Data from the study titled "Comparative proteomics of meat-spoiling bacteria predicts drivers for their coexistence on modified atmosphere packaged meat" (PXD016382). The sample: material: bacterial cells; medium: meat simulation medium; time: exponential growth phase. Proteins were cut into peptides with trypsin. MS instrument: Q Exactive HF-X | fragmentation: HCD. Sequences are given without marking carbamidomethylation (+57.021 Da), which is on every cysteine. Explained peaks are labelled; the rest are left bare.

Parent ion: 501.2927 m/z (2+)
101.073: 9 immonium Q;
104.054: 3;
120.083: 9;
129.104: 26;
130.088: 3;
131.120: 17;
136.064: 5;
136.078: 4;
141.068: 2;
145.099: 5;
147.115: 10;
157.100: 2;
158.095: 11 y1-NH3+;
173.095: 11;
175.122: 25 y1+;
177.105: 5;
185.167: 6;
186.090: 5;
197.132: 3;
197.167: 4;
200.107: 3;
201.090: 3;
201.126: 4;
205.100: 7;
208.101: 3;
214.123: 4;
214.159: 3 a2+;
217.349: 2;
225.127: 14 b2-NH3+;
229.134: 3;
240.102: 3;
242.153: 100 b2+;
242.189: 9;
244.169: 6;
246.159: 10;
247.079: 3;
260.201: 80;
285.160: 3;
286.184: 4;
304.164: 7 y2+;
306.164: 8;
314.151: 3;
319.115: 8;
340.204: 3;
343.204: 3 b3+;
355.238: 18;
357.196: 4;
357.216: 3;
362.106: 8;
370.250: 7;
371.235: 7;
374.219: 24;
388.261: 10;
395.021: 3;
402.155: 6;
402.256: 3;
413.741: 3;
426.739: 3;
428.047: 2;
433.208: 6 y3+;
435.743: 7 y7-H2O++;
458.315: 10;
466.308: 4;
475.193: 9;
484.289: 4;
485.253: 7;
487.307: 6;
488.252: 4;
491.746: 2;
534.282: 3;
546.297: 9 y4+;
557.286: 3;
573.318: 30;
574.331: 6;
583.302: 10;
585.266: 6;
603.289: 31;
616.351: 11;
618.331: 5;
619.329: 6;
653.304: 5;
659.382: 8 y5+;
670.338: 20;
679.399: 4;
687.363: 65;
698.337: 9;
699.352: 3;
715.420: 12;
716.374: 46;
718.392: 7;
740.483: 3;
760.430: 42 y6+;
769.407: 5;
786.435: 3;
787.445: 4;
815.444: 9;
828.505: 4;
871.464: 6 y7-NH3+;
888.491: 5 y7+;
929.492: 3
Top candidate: IQTLLEER (99%)
Modifications: none; Mass error: +15.5 ppm; Bond coverage: 7 of 7; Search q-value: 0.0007; Taxon: Brochothrix thermosphacta; Residues the ladder does not order: none
Likely co-fragmented peptide: TAIVEGLAAR, 2+, precursor 500.80. Ions: b2+ 173.095, y2+ 246.159, y5+ 487.307, y6+ 616.351, y7+ 715.420, y8+ 828.505